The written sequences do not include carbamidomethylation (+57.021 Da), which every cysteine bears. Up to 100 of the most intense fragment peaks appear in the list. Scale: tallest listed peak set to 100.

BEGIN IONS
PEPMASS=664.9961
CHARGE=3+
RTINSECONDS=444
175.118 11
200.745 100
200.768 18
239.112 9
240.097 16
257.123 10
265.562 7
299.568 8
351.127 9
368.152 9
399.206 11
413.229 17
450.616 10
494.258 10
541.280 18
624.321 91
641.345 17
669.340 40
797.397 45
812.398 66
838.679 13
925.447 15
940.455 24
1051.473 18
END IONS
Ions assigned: {"y1": 175.118, "internal QQ": 257.123, "y3": 399.206, "b3": 413.229, "b4": 541.280, "y5": 624.321, "a5": 641.345, "b5": 669.340, "b6": 797.397, "y7": 812.398, "b7": 925.447, "y8": 940.455, "y9-NH3": 1051.473}
Likeliest peptide: RQQQQQQQQSTPQSHR
Reliability: 99%
PTMs: none | Elemental formula: C78H129N33O29 | Share of listed intensity explained: 65% | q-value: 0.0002 | Stretches of unproven order: R1-Q3, S10-T11, P12-Q13, S14-H15

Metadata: The material is from Apis mellifera. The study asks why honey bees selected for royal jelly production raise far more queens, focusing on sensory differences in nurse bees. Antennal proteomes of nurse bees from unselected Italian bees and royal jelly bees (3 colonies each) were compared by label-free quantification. Protein digestion was performed with trypsin. The instrument was Q Exactive.